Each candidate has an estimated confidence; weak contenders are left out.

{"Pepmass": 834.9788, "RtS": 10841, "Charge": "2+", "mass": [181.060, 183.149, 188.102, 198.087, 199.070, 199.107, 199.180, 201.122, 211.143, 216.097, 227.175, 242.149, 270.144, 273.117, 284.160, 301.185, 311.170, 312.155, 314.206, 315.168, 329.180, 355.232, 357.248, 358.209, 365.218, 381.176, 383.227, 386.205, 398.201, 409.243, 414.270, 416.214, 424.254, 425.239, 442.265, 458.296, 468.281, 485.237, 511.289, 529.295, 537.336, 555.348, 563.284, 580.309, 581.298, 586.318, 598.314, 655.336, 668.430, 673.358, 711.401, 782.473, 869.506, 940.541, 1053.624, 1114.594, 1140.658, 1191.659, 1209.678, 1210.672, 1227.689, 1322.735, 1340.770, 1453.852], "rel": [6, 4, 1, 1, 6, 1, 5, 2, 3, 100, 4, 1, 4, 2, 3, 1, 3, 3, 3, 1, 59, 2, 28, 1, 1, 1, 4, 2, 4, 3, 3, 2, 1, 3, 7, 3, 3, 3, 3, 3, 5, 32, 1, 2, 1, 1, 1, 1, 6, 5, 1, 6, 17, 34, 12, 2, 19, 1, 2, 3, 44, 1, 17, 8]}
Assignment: LLTNLGEKLTKEE(-h2o)AK, low
Ions assigned: 329.180: y_3; 586.318: y_5; 529.295: y_9(2+); 1227.689: y_11; 227.175: b_2; 442.265: b_4; 555.348: b_5; 869.506: b_8; 1340.770: b_12; 201.122: y_2-17; 311.170: y_3-18; 312.155: y_3-17; 1209.678: y_11-18; 1210.672: y_11-17; 424.254: b_4-18; 425.239: b_4-17; 537.336: b_5-18; 199.180: a_2; 414.270: a_4; 188.102: internal-TN-28; 198.087: internal-TN-18; 216.097: internal-TN; 315.168: internal-GEK

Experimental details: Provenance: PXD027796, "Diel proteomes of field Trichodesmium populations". Sample conditions: organism: Trichodesmium; material: colonies of mixed morphology; setting: open ocean surface, subtropical Atlantic; extract: SDS protein extract, tryptic digest. enzyme=trypsin. For these measurements the instrument was Q Exactive HF.